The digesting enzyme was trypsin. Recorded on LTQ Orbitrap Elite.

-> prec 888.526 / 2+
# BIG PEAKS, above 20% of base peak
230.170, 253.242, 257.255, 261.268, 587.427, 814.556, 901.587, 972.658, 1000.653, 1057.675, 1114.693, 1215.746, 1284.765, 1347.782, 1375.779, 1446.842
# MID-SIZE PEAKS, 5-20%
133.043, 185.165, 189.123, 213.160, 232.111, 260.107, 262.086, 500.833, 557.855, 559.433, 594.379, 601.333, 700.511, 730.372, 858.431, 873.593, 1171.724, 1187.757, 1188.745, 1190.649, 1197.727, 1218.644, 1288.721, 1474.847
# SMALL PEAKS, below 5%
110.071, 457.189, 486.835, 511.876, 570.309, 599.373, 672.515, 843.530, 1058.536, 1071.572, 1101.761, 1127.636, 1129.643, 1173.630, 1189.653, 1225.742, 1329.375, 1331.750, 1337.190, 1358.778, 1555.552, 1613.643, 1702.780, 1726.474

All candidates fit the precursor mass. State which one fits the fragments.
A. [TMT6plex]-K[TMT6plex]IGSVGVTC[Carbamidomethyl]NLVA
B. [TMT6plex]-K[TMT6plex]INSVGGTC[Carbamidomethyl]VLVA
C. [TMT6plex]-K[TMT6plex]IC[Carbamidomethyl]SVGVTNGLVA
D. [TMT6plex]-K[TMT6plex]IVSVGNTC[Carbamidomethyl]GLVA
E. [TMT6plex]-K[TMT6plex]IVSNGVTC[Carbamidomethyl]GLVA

(B)

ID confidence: confident, 99%
Matched peaks: 133.043 -> immonium C(cam), 189.123 -> y2, 230.170 -> tag ion, 557.855 -> b7^2, 559.433 -> a1, 587.427 -> b1, 599.373 -> b8-H2O^2, 672.515 -> a2, 700.511 -> b2, 814.556 -> b3, 873.593 -> a4, 901.587 -> b4, 972.658 -> a5, 1000.653 -> b5, 1057.675 -> b6, 1058.536 -> y11-H2O, 1114.693 -> b7, 1187.757 -> a8, 1197.727 -> b8-H2O, 1215.746 -> b8, 1347.782 -> a9, 1375.779 -> b9, 1446.842 -> a10, 1474.847 -> b10